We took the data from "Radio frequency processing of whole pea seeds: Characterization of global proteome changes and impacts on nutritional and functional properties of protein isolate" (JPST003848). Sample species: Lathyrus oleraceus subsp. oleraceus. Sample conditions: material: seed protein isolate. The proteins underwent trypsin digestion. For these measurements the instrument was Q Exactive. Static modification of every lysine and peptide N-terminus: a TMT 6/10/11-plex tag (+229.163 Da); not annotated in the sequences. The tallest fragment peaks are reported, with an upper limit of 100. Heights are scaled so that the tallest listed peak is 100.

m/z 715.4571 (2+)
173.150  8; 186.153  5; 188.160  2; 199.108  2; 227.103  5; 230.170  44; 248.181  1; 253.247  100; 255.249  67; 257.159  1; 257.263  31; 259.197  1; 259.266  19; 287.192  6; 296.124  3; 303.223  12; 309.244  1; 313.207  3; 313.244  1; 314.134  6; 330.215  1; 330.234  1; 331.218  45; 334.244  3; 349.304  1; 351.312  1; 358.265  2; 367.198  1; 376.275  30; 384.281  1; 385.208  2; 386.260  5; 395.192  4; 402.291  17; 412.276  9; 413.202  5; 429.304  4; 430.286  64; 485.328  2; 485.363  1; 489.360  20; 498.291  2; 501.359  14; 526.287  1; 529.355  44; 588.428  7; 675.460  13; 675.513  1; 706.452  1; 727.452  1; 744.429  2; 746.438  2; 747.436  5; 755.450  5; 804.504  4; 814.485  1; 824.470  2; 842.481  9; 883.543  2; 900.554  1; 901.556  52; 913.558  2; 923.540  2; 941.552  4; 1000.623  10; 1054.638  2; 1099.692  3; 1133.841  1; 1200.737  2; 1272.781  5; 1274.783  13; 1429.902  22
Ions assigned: 376.275 is y(1), 489.360 is y(2), 588.428 is y(3), 675.460 is y(4), 804.504 is y(5), 901.556 is y(6), 1000.623 is y(7), 1099.692 is y(8), 331.218 is b(1), 430.286 is b(2), 529.355 is b(3), 755.450 is b(5), 842.481 is b(6), 941.552 is b(7), 1054.638 is b(8), 358.265 is y(1)-H2O, 883.543 is y(6)-H2O, 412.276 is b(2)-H2O, 824.470 is b(6)-H2O, 923.540 is b(7)-H2O, 303.223 is a(1), 402.291 is a(2), 501.359 is a(3), 727.452 is a(5), 814.485 is a(6), 913.558 is a(7), 706.452 is p-H2O 2+, 1429.902 is p, 199.108 is internal-PE-CO, 227.103 is internal-PE, 296.124 is internal-PES-H2O, 314.134 is internal-PES, 413.202 is internal-VPES, 526.287 is internal-PESVL, 230.170 is whole tag
ID: TVVPESVLK (confidence 0.99)
Modified residues: only the fixed ones | Chemical formula: C60[13C]8H118N12[15N]2O18 | Theoretical neutral mass: 1428.8958 Da | Precursor error: +2.7 ppm | Explained intensity: 60% | Backbone bonds with an ion: 8 of 8 | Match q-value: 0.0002 | Protein match: 60S ribosomal protein L7-4 (KIW84_013959, A0A9D5GYW1) | Protein positions: 8-16